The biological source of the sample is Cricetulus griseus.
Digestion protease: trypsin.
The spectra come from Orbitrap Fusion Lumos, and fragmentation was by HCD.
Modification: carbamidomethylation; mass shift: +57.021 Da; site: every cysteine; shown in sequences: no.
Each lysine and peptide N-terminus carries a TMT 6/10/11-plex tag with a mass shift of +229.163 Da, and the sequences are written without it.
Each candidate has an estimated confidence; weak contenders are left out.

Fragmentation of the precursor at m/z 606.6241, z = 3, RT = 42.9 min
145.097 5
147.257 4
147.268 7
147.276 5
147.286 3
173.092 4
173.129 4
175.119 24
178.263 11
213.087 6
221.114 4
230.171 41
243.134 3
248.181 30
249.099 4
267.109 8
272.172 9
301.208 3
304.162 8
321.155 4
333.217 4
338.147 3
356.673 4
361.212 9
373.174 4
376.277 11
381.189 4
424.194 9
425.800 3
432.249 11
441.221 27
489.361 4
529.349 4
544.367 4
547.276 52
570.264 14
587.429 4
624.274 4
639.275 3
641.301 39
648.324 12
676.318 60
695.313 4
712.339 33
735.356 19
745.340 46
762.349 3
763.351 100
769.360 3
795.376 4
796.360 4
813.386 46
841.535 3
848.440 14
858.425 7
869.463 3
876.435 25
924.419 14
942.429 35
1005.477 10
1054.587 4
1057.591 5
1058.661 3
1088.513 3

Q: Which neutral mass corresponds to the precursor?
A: Take the m/z, subtract 1.00728, multiply what remains by 3, and you get 1816.850 Da.

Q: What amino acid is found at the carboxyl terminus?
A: Arginine [R].

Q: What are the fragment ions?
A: 175.119 (y1 +R), 304.162 (y2 +E), 441.221 (y3 +H), 221.114 (y3++), 570.264 (y4 +E), 641.301 (y5 +A), 321.155 (y5++), 712.339 (y6 +A), 356.673 (y6++), 813.386 (y7 +T), 942.429 (y8 +E), 361.212 (b1 +M), 432.249 (b2 +A), 547.276 (b3 +D), 676.318 (b4 +E), 763.351 (b5 +S), 876.435 (b6 +L), 1005.477 (b7 +E), 424.194 (y3-NH3), 624.274 (y5-NH3), 695.313 (y6-NH3), 795.376 (y7-H2O), 796.360 (y7-NH3), 924.419 (y8-H2O), 745.340 (b5-H2O), 858.425 (b6-H2O), 1088.513 (b8-H2O), 333.217 (a1), 648.324 (a4), 735.356 (a5), 848.440 (a6), 145.097 (int(TA-CO)), 173.092 (int(TA)), 243.134 (int(LE)), 249.099 (int(EH-H2O)), 267.109 (int(EH)), 338.147 (int(AEH)), 373.174 (int(ETAA)), 230.171 (tag ion)

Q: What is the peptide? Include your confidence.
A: MADESLETAAEHER
Chance of being right: 99%

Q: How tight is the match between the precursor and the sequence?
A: m/z calculated: 606.6228. Resulting error: +2.2 ppm.

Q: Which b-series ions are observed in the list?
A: b1, b2, b3, b4, b5, b6 and b7.

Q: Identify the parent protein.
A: Exocyst complex component (H671_8g19572, A0A061HWN1), residues 6 to 19.